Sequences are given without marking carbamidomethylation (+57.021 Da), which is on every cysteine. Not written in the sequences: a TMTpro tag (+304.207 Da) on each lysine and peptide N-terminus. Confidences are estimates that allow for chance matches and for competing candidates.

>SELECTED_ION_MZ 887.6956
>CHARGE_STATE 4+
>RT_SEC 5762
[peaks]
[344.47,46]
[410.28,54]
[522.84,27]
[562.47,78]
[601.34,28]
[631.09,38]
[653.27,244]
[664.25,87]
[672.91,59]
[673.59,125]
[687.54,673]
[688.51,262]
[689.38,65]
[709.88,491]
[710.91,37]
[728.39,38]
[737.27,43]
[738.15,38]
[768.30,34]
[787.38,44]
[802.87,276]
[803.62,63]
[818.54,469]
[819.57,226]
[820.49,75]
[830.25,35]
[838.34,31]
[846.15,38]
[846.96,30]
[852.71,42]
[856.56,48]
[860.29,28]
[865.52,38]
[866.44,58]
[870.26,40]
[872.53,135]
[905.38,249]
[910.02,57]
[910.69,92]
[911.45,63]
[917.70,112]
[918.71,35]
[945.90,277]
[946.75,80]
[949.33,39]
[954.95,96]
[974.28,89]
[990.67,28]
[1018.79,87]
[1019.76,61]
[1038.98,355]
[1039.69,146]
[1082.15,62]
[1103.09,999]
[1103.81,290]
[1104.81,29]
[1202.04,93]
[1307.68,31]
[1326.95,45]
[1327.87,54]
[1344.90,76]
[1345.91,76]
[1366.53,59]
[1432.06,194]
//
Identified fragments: y6++ (344.47) | b3 (562.47) | b10++ (653.27) | y6 (687.54) | y6 isotope (688.51) | b11++ (709.88) | b13++ (802.87) | y7 (818.54) | y7 isotope (819.57) | y15++ (830.25) | b14++ (846.15) | y16-H2O++ (856.56) | y16++ (865.52) | b15++ (910.02) | y8 (917.70) | y8 isotope (918.71) | b16++ (945.90) | b17++ (974.28) | y9 (1018.79) | y9 isotope (1019.76) | b18++ (1038.98) | b21++ (1202.04) | y12-NH3 (1327.87) | y12 (1344.90) | y12 isotope (1345.91)
Candidate sequences:
#1 AADGPGDRFIIGESQAGEQPTQTVMPGQVMR - 0.99
Chemical formula: C144[13C]7H244N42[15N]2O50S2 | Calculated monoisotopic mass: 3546.7520 Da | Error: +0.4 ppm | Cleavages seen: 15 of 30 | From protein: Gephyrin (GPHN, Q9NQX3) | Location: 380-410 | Species: Homo sapiens | Observed mass: 3546.753 Da | Order not shown by the fragments: A1-D3, G4-I10, G12-E13, P20-T21, P26-R31

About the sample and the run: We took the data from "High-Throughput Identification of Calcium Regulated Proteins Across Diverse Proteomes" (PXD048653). The biological material was derived from Homo sapiens. Proteome integral solubility alteration (PISA) thermal stability assays were used to find proteins whose thermostability changes with calcium, across human cell lysate, yeast lysate and mouse mitochondria. In these runs, HEK293T lysates treated with EGTA, calcium, magnesium or calcium plus magnesium were heated over a 42-62 °C gradient, and the soluble fractions were TMTpro-multiplexed and fractionated. Sample conditions: strain: HEK293T; material: cell lysate, soluble fraction after heating; treatment: thermal gradient 42-62 °C (PISA). Protein cleavage by trypsin. Precursors were fragmented using CID; instrument: Orbitrap Eclipse. MS2 resolution: low (0.5 m/z tolerance).